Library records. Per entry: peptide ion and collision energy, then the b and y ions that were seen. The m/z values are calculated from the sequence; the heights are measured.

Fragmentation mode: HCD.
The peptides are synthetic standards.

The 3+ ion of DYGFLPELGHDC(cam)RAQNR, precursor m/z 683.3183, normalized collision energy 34
picco 726.8417: 1000 <y12++>
picco 885.4286: 340 <y15++>
picco 336.1190: 290 <b3>
picco 783.3837: 260 <y13++>
picco 279.0975: 180 <b2>
picco 613.7940: 170 <y10++>
picco 402.6983: 80 <y6++>
picco 856.9179: 80 <y14++>
picco 804.3893: 70 <y6>
picco 557.2520: 60 <y9++>
picco 678.3153: 60 <y11++>
picco 175.1190: 50 <y1>
picco 483.1874: 40 <b4>
picco 488.2576: 30 <y4>
picco 528.7412: 20 <y8++>
picco 596.2715: 20 <b5>

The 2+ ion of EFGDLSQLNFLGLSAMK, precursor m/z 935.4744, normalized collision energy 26
picco 1308.6980: 1000 <y12>
picco 980.5234: 800 <y9>
picco 606.3279: 790 <y6>
picco 1093.6074: 770 <y10>
picco 436.2224: 540 <y4>
picco 1221.6660: 480 <y11>
picco 719.4120: 370 <y7>
picco 866.4804: 290 <y8>
picco 562.2507: 190 <b5>
picco 449.1667: 180 <b4>
picco 1421.7821: 160 <y13>
picco 1593.8304: 160 <y15>
picco 349.1904: 150 <y3>
picco 147.1128: 140 <y1>
picco 549.3065: 110 <y5>
picco 278.1533: 100 <y2>
picco 649.2828: 100 <b6>
picco 277.1183: 90 <b2>
picco 890.4254: 90 <b8>
picco 777.3414: 80 <b7>
picco 1536.8091: 80 <y14>
picco 1151.5367: 70 <b10>

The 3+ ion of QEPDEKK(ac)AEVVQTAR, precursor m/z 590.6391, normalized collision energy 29
picco 756.9045: 1000 <y13++>
picco 574.3307: 340 <y5>
picco 475.2623: 240 <y4>
picco 873.4789: 230 <y8>
picco 673.3992: 190 <y6>
picco 802.4418: 170 <y7>
picco 258.1085: 150 <b2>
picco 650.8646: 130 <y11++>
picco 1043.5844: 100 <y9>
picco 347.2037: 80 <y3>
picco 586.3433: 70 <y10++>
picco 708.3781: 70 <y12++>
picco 175.1190: 30 <y1>
picco 287.6690: 30 <y5++>
picco 727.3257: 30 <b6>
picco 246.1561: 20 <y2>
picco 522.2958: 20 <y9++>
picco 821.4258: 20 <y14++>

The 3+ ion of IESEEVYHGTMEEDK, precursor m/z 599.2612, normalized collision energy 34
picco 809.3345: 1000 <y7>
picco 946.3935: 720 <y8>
picco 1109.4568: 660 <y9>
picco 243.1339: 630 <b2>
picco 262.1397: 600 <y2>
picco 147.1128: 580 <y1>
picco 777.3248: 570 <y13++>
picco 473.7004: 360 <y8++>
picco 841.8461: 220 <y14++>
picco 555.2321: 210 <y9++>
picco 752.3131: 190 <y6>
picco 1208.5253: 190 <y10>
picco 520.2249: 90 <y4>
picco 391.1823: 80 <y3>
picco 651.2654: 80 <y5>
picco 669.2875: 80 <y11++>
picco 330.1660: 60 <b3>
picco 604.7662: 60 <y10++>

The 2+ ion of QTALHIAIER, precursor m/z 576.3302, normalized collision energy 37
picco 738.4257: 1000 <y6>
picco 601.3668: 990 <y5>
picco 488.2827: 860 <y4>
picco 175.1190: 530 <y1>
picco 922.5469: 510 <y8>
picco 369.7165: 470 <y6++>
picco 851.5098: 400 <y7>
picco 230.1135: 220 <b2>
picco 417.2456: 170 <y3>
picco 301.1506: 120 <b3>
picco 304.1616: 120 <y2>
picco 1023.5945: 100 <y9>
picco 426.2585: 50 <y7++>
picco 512.3009: 50 <y9++>
picco 551.2936: 40 <b5>
picco 461.7771: 30 <y8++>
picco 664.3777: 20 <b6>

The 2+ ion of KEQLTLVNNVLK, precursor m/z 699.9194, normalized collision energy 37
picco 260.1969: 1000 <y2>
picco 147.1128: 884 <y1>
picco 587.3511: 744 <y5>
picco 900.5513: 744 <y8>
picco 713.4192: 675 <b6>
picco 686.4196: 605 <y6>
picco 812.4876: 558 <b7>
picco 1040.5735: 512 <b9>
picco 926.5306: 442 <b8>
picco 799.5036: 419 <y7>
picco 1013.6354: 396 <y9>
picco 258.1448: 349 <b2>
picco 386.2034: 326 <b3>
picco 473.3082: 256 <y4>
picco 499.2875: 256 <b4>
picco 570.3246: 233 <b10++>
picco 600.3351: 233 <b5>
picco 359.2653: 209 <y3>
picco 1141.6940: 209 <y10>
picco 520.7904: 186 <b9++>
picco 1270.7366: 163 <y11>
picco 1139.6418: 140 <b10>
picco 357.2133: 47 <b6++>
picco 406.7475: 47 <b7++>
picco 463.7689: 47 <b8++>
picco 1252.7260: 47 <b11>

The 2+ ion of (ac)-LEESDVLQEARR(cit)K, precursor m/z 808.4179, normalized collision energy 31
picco 901.5214: 1000 <y7>
picco 414.1871: 950 <b3>
picco 285.1445: 910 <b2>
picco 788.4373: 900 <y6>
picco 1202.6488: 590 <y10>
picco 616.2460: 530 <b5>
picco 147.1128: 480 <y1>
picco 715.3145: 470 <b6>
picco 660.3787: 450 <y5>
picco 730.8706: 430 <y12++>
picco 1115.6167: 370 <y9>
picco 531.3362: 350 <y4>
picco 1000.5898: 340 <y8>
picco 500.7986: 330 <y8++>
picco 501.2191: 270 <b4>
picco 666.3493: 250 <y11++>
picco 460.2990: 210 <y3>
picco 601.8280: 190 <y10++>
picco 1312.6379: 180 <b11>
picco 1331.6914: 160 <y11>
picco 558.3120: 80 <y9++>
picco 828.3986: 70 <b7>
picco 451.2643: 50 <y7++>

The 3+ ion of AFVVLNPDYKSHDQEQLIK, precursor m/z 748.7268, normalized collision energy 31
picco 219.1128: 1000 <b2>
picco 800.9019: 830 <y13++>
picco 318.1812: 750 <b3>
picco 857.9234: 510 <y14++>
picco 914.4654: 500 <y15++>
picco 963.9996: 380 <y16++>
picco 1013.5338: 250 <y17++>
picco 1097.5586: 230 <y9>
picco 417.2496: 220 <b4>
picco 694.8621: 190 <y11++>
picco 260.1969: 130 <y2>
picco 758.4407: 110 <y6>
picco 147.1128: 100 <y1>
picco 873.4677: 100 <y7>
picco 1010.5266: 100 <y8>
picco 501.3395: 70 <y4>
picco 752.3755: 70 <y12++>
picco 373.2809: 60 <y3>
picco 1225.6536: 60 <y10>
picco 530.3337: 50 <b5>
picco 613.3304: 30 <y10++>
picco 630.3821: 30 <y5>
picco 1388.7168: 30 <y11>
picco 1600.7965: 30 <y13>
picco 549.2829: 20 <y9++>
picco 686.3564: 10 <b12++>
picco 743.8699: 10 <b13++>
picco 936.4498: 10 <b16++>
picco 1503.7438: 10 <y12>

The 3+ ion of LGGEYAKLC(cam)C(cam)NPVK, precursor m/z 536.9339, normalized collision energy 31
picco 748.3552: 1000 <y13++>
picco 719.8445: 270 <y12++>
picco 890.4222: 270 <y7>
picco 626.8125: 180 <y10++>
picco 777.3382: 170 <y6>
picco 171.1128: 140 <b2>
picco 1018.5172: 130 <y8>
picco 343.2340: 110 <y3>
picco 147.1128: 100 <y1>
picco 509.7623: 90 <y8++>
picco 545.2808: 90 <y9++>
picco 1089.5543: 70 <y9>
picco 719.3723: 60 <b7>
picco 228.1343: 40 <b3>
picco 617.3076: 40 <y5>
picco 691.3338: 40 <y11++>
picco 457.2769: 20 <y4>
picco 246.1812: 10 <y2>

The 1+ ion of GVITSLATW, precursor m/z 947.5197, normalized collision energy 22
picco 642.3821: 1000 <b7>
picco 743.4298: 810 <b8>
picco 571.3450: 550 <b6>
picco 458.2609: 190 <b5>
picco 678.3457: 160 <y6>
picco 577.2980: 120 <y5>
picco 371.2289: 110 <b4>
picco 490.2660: 100 <y4>
picco 306.1448: 90 <y2>
picco 791.4298: 70 <y7>
picco 270.1812: 40 <b3>
picco 377.1819: 30 <y3>
picco 205.0972: 10 <y1>

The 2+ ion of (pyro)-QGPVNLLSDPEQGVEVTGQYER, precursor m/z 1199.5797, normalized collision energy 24
picco 592.3090: 1000 <b6>
picco 1491.7074: 370 <y13>
picco 705.3930: 320 <b7>
picco 479.2249: 250 <b5>
picco 753.3526: 250 <y6>
picco 981.4636: 200 <y8>
picco 652.3049: 170 <y5>
picco 1693.7664: 170 <y15>
picco 1137.5535: 150 <y10>
picco 467.2249: 100 <y3>
picco 852.4210: 100 <y7>
picco 1606.7344: 100 <y14>
picco 365.1819: 80 <b4>
picco 792.4250: 70 <b8>
picco 1265.6121: 70 <y11>
picco 304.1616: 60 <y2>
picco 1017.4924: 60 <y18++>
picco 1806.8505: 60 <y16>
picco 175.1190: 50 <y1>
picco 907.4520: 40 <b9>
picco 1080.5320: 30 <y9>
picco 1318.6273: 30 <b13>
picco 266.1135: 20 <b3>
picco 595.2834: 20 <y4>
picco 746.3574: 20 <y13++>
picco 960.4709: 20 <y17++>
picco 1115.5530: 20 <y20++>
picco 847.3868: 10 <y15++>
picco 903.9288: 10 <y16++>

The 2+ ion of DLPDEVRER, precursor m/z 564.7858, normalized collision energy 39
picco 450.7303: 1000 <y7++>
picco 344.6905: 560 <y5++>
picco 507.2724: 560 <y8++>
picco 175.1190: 240 <y1>
picco 280.1692: 240 <y4++>
picco 900.4534: 140 <y7>
picco 402.2039: 70 <y6++>
picco 304.1616: 60 <y2>
picco 803.4006: 60 <y6>
picco 559.3311: 50 <y4>
picco 688.3737: 50 <y5>
picco 229.1183: 40 <b2>
picco 441.1980: 30 <b4>
picco 413.2087: 20 <b7++>
picco 825.4101: 20 <b7>
picco 954.4527: 20 <b8>
picco 460.2627: 10 <y3>

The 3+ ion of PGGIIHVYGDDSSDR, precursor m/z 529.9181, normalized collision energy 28
picco 288.1686: 1000 <b6++>
picco 914.3486: 930 <y8>
picco 745.8472: 670 <y14++>
picco 751.2853: 510 <y7>
picco 575.3300: 350 <b6>
picco 337.7029: 310 <b7++>
picco 438.2711: 230 <b5>
picco 1013.4171: 230 <y9>
picco 575.7416: 200 <y10++>
picco 175.1190: 150 <y1>
picco 325.1870: 150 <b4>
picco 464.2100: 150 <y4>
picco 717.3364: 150 <y13++>
picco 579.2369: 120 <y5>
picco 674.3984: 90 <b7>
picco 155.0815: 70 <b2>
picco 419.2345: 70 <b8++>
picco 1150.4760: 70 <y10>
picco 562.7722: 60 <b11++>
picco 632.2836: 60 <y11++>
picco 505.2587: 50 <b10++>
picco 212.1030: 30 <b3>
picco 377.1779: 30 <y3>
picco 457.6779: 30 <y8++>
picco 507.2122: 10 <y9++>
picco 688.8257: 10 <y12++>